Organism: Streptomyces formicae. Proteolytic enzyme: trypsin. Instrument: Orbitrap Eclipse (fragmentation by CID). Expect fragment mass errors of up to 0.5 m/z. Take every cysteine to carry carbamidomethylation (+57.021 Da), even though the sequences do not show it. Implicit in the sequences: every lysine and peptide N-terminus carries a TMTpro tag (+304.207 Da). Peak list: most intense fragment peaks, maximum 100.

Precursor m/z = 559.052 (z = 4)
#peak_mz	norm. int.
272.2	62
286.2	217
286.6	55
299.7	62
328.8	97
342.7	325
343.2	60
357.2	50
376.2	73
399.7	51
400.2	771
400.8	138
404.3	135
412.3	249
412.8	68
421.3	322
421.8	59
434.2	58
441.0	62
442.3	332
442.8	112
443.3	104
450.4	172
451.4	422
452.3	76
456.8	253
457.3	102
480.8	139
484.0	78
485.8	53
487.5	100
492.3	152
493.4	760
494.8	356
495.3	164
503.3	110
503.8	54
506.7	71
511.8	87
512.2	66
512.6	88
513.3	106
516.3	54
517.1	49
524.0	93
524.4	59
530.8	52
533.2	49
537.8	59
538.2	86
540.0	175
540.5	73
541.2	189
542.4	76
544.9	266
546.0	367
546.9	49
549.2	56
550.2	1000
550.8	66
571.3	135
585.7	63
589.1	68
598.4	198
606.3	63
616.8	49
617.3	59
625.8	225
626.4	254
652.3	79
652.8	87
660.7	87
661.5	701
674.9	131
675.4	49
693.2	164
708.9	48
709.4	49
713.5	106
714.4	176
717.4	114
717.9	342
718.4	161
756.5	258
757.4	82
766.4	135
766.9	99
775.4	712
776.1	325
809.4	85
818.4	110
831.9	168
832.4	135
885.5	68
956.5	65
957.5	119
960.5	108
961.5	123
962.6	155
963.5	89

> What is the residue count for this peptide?
It has 14 residues.

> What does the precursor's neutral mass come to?
2232.179 Da, which is the difference m/z − 1.00728 multiplied by 4.

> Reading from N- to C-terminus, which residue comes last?
Lysine, K.

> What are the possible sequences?
HELDLANNHEGTFK
Match confidence: very high

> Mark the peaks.
b2(2+) 286.2, b3(2+) 342.7, b4(2+) 400.2, b1 442.3, y1 451.4, y1 isotope 452.3, b5(2+) 456.8, b6(2+) 492.3, b10(3+) 493.4, b12(3+) 546.0, b2 571.3, y2 598.4, y8(2+) 625.8, y9(2+) 661.5, b9(2+) 674.9, y10(2+) 717.9, y4 756.5, y4 isotope 757.4, y11(2+) 775.4, b12(2+) 818.4, y12(2+) 831.9, y5 885.5

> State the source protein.
Outer membrane stress sensor protease DegS (KY5_2774, A0A291Q840), residues 701 to 714.